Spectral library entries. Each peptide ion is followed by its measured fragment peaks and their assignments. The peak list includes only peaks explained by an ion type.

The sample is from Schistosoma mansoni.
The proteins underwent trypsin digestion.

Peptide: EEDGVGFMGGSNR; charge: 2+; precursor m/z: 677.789
peak 102.055 0.06 <a1>, peak 120.081 0.03 <Imm-F>, peak 158.093 0.01 <y1-NH3>, peak 175.119 0.08 <y1>, peak 231.098 0.06 <a2>, peak 241.082 0.12 <b2-H2O>, peak 259.093 0.01 <b2>, peak 302.099 0.01 <EDG internal>, peak 356.109 0.08 <b3-H2O>, peak 413.130 0.10 <b4-H2O>,
peak 433.218 0.05 <y4>, peak 473.211 0.02 <y5-NH3>, peak 490.238 0.22 <y5>, peak 512.200 0.02 <b5-H2O>, peak 569.221 0.03 <b6-H2O>, peak 604.257 0.02 <y6-NH3>, peak 621.278 0.25 <y6>, peak 768.348 0.14 <y7>, peak 807.361 0.01 <y8-H2O>, peak 808.342 0.04 <y8-NH3>,
peak 825.367 1.00 <y8>, peak 924.436 0.06 <y9>, peak 964.425 0.01 <y10-NH3>, peak 981.458 0.19 <y10>, peak 1096.483 0.13 <y11>
Est. probability: 99%

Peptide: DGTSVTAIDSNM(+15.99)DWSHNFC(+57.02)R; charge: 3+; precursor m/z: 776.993
peak 173.056 0.15 <b2>, peak 173.092 0.18 <TA internal>, peak 173.128 0.02 <VT-CO internal>, peak 175.119 0.15 <y1>, peak 183.113 0.07 <VT-H2O internal>, peak 185.128 0.05 <AI internal>, peak 187.108 0.06 <SV internal>, peak 201.123 0.05 <VT internal>, peak 229.118 0.03 <ID internal>, peak 246.109 0.07 <a3>,
peak 256.093 0.26 <b3-H2O>, peak 270.145 0.12 <TSV-H2O internal>, peak 274.103 0.15 <b3>, peak 274.120 0.02 <WS internal>, peak 288.156 0.05 <TSV internal>, peak 299.099 0.09 <DSN-H2O internal>, peak 300.156 0.05 <AID internal>, peak 317.109 0.03 <DSN internal>, peak 335.150 0.13 <y2>, peak 343.125 0.33 <b4-H2O>,
peak 359.194 0.03 <SVTA internal>, peak 377.114 0.03 <NM(+15.99)D internal>, peak 401.203 0.03 <TAID internal>, peak 442.194 0.13 <b5-H2O>, peak 464.145 0.06 <DSNM(+15.99) internal>, peak 482.218 0.26 <y3>, peak 543.239 0.04 <b6-H2O>, peak 579.236 0.03 <y4-NH3>, peak 596.261 0.64 <y4>, peak 614.278 0.03 <b7-H2O>,
peak 716.293 0.03 <y5-NH3>, peak 733.319 0.50 <y5>, peak 802.341 0.05 <y6-H2O>, peak 803.330 0.08 <y6-NH3>, peak 820.352 1.00 <y6>, peak 935.391 0.05 <y15^2>, peak 1006.430 0.81 <y7>, peak 1121.458 0.40 <y8>, peak 1204.496 0.13 <y9-CH4SO>, peak 1268.495 0.06 <y9>,
peak 1318.545 0.10 <y10-CH4SO>, peak 1382.531 0.08 <y10>, peak 1405.570 0.18 <y11-CH4SO>, peak 1520.595 0.35 <y12-CH4SO>, peak 1633.671 0.10 <y13-CH4SO>, peak 1697.678 0.08 <y13>, peak 1698.681 0.11 <y13 13C>, peak 1805.763 0.18 <y15-CH4SO>
Est. probability: 99%

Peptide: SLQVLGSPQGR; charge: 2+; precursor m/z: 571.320
peak 84.045 0.23 <Imm-Q-NH3>, peak 86.097 1.00 <Imm-L/I>, peak 101.071 0.39 <Imm-Q>, peak 158.092 0.03 <y1-NH3>, peak 173.128 0.26 <a2>, peak 175.119 0.21 <y1>, peak 183.113 0.04 <b2-H2O>, peak 200.140 0.09 <QV-CO internal>, peak 201.123 0.15 <b2>, peak 226.119 0.05 <PQ internal>,
peak 228.134 0.05 <QV internal>, peak 232.140 0.05 <y2>, peak 242.151 0.02 <LQ internal>, peak 258.145 0.07 <LGS internal>, peak 329.181 0.33 <b3>, peak 341.218 0.02 <LQV internal>, peak 410.243 0.02 <b4-H2O>, peak 428.250 0.10 <b4>, peak 440.226 0.09 <y4-NH3>, peak 457.252 0.13 <y4>,
peak 544.283 0.10 <y5>, peak 583.292 0.02 <y6-H2O>, peak 601.306 0.88 <y6>, peak 697.361 0.18 <y7-NH3>, peak 714.390 0.77 <y7>, peak 813.458 0.44 <y8>, peak 924.491 0.06 <y9-NH3>, peak 941.514 0.11 <y9>
Est. probability: 99%

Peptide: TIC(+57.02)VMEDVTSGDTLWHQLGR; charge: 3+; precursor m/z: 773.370
peak 159.091 0.13 <Imm-W>, peak 175.119 0.18 <y1>, peak 187.144 1.00 <a2>, peak 197.129 0.07 <b2-H2O>, peak 201.123 0.07 <VT internal>, peak 215.139 0.19 <b2>, peak 232.112 0.54 <C(+57.02)V-CO internal>, peak 232.141 0.04 <y2>, peak 233.095 0.03 <ME-CO internal>, peak 245.077 0.10 <ED internal>,
peak 260.106 0.31 <C(+57.02)V internal>, peak 261.091 0.07 <ME internal>, peak 345.225 0.05 <y3>, peak 361.135 0.03 <TSGD internal>, peak 375.171 0.19 <b3>, peak 376.118 0.22 <MED internal>, peak 391.145 0.05 <C(+57.02)VM internal>, peak 473.284 0.21 <y4>, peak 610.343 0.46 <y5>, peak 796.420 0.47 <y6>,
peak 1010.551 0.21 <y8>, peak 1125.571 0.13 <y9>, peak 1182.599 0.42 <y10>, peak 1269.641 0.41 <y11>, peak 1370.680 0.80 <y12>
Est. probability: 99%

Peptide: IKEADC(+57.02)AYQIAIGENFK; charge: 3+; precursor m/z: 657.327
peak 147.113 0.10 <y1>, peak 157.134 0.18 <IA-CO internal>, peak 159.076 0.02 <AD-CO internal>, peak 185.129 0.12 <IA internal>, peak 187.071 0.07 <AD internal>, peak 207.113 0.02 <AY-CO internal>, peak 214.155 0.02 <QI-CO internal>, peak 232.075 0.03 <C(+57.02)A internal>, peak 234.124 0.06 <NF-CO internal>, peak 235.108 0.02 <AY internal>,
peak 242.150 0.03 <QI internal>, peak 242.187 0.03 <b2>, peak 244.093 0.02 <EN internal>, peak 262.119 0.03 <NF internal>, peak 276.065 0.02 <DC(+57.02) internal>, peak 276.170 0.02 <y2-H2O>, peak 292.129 0.11 <YQ internal>, peak 294.181 0.15 <y2>, peak 298.104 0.02 <EAD-H2O internal>, peak 300.155 0.02 <IGE internal>,
peak 301.114 0.12 <GEN internal>, peak 316.114 0.02 <EAD internal>, peak 347.102 0.05 <ADC(+57.02) internal>, peak 363.166 0.02 <AYQ internal>, peak 391.198 0.09 <y3-NH3>, peak 395.139 0.02 <C(+57.02)AY internal>, peak 408.224 0.22 <y3>, peak 414.199 0.02 <IGEN internal>, peak 442.266 0.02 <b4>, peak 444.209 0.02 <KEAD internal>,
peak 448.182 0.06 <GENF internal>, peak 519.256 0.02 <y4-H2O>, peak 523.198 0.01 <C(+57.02)AYQ internal>, peak 537.268 0.08 <y4>, peak 557.293 0.06 <b5>, peak 594.288 0.79 <y5>, peak 632.301 0.04 <b11^2>, peak 690.347 0.02 <y6-NH3>, peak 707.372 0.78 <y6>, peak 717.323 0.06 <b6>,
peak 760.367 0.02 <a7>, peak 770.347 0.02 <b7-H2O>, peak 778.409 1.00 <y7>, peak 788.361 0.53 <b7>, peak 891.495 0.41 <y8>, peak 923.427 0.02 <a8>, peak 951.429 0.24 <b8>, peak 1002.525 0.15 <y9-NH3>, peak 1019.554 0.03 <y9>, peak 1062.463 0.03 <b9-NH3>,
peak 1079.484 0.48 <b9>
Est. probability: 99%